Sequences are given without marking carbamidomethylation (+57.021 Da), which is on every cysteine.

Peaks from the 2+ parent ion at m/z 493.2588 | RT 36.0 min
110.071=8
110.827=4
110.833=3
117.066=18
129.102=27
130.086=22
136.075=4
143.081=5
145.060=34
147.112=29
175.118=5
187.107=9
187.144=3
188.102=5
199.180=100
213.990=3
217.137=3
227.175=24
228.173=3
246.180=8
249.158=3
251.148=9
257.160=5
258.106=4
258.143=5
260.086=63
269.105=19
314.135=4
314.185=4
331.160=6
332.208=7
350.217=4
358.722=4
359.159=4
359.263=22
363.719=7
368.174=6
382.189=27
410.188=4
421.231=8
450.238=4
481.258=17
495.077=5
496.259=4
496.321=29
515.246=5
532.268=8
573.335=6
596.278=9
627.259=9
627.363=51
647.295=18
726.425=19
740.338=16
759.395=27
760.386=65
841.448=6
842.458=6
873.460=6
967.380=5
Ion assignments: 147.112 y1; 246.180 y2; 359.263 y3; 496.321 y4; 627.363 y5; 314.185 y5^2; 726.425 y6; 363.719 y6^2; 841.448 y7; 421.231 y7^2; 145.060 b2; 260.086 b3; 359.159 b4; 627.259 b6; 740.338 b7; 129.102 y1-18; 130.086 y1-17; 117.066 a2; 331.160 a4; 251.148 int(HL); 269.105 int(MH); 350.217 int(HLV); 368.174 int(VMH); 382.189 int(MHL); 481.258 int(VMHL); 110.071 imm. H; 842.458 y7 iso1
Possible identities:
1. SGDVMHLVK, 0.99
Intensity explained: 56% | Protein's organism: Homo sapiens | Measured neutral mass: 984.503 Da | Order not fixed by the main ion series: S1-G2

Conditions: The analysed material came from Homo sapiens. MS/MS fragmentation: HCD.